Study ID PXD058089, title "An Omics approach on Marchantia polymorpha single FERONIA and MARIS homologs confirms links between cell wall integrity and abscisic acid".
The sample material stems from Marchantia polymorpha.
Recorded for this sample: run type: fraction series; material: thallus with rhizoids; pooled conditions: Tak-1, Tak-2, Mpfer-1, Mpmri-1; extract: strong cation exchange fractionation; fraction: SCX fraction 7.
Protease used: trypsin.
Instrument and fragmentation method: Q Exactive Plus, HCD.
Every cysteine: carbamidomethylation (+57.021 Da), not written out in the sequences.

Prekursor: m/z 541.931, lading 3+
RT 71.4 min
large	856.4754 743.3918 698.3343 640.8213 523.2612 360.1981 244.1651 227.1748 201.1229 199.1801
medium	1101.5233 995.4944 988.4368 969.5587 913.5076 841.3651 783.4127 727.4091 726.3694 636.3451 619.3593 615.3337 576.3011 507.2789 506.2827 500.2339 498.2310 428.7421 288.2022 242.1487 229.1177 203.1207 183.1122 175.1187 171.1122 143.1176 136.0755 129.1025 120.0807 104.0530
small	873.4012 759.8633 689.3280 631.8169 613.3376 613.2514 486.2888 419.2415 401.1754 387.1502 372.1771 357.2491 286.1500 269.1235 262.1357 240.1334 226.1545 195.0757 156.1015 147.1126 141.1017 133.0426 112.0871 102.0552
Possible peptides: {"DLDERPDFLYGQR": 0.99}
PTMs: none
Formula: C71H106N20O24
Calculated mass: 1622.7689 Da
Share of listed intensity explained: 50%
Bonds covered: 9 of 12
Neutral mass: 1622.771 Da
Fragment ions:
E immonium 102.0552
R-NH3 immonium 112.0871
F immonium 120.0807
Y immonium 136.0755
y1 175.1187
a2 201.1229
b2 229.1177
y4^2+ 262.1357
y2-NH3 286.1500
y3 360.1981
int(DER) 401.1754
int(DERP) 498.2310
y4 523.2612
y9^2+ 576.3011
y10-H2O^2+ 631.8169
y5 636.3451
y10^2+ 640.8213
y11-H2O^2+ 689.3280
y11^2+ 698.3343
y6 783.4127
b7 841.3651
b8 988.4368
y8 995.4944
b9 1101.5233
Probable second peptide in the scan: ILLQEELPK, charge 2, m/z 541.83; its peaks: y1 147.1126, b2 227.1748, y2 244.1651, y3 357.2491, y4 486.2888, y5 615.3337, y6 743.3918, y7 856.4754, y8 969.5587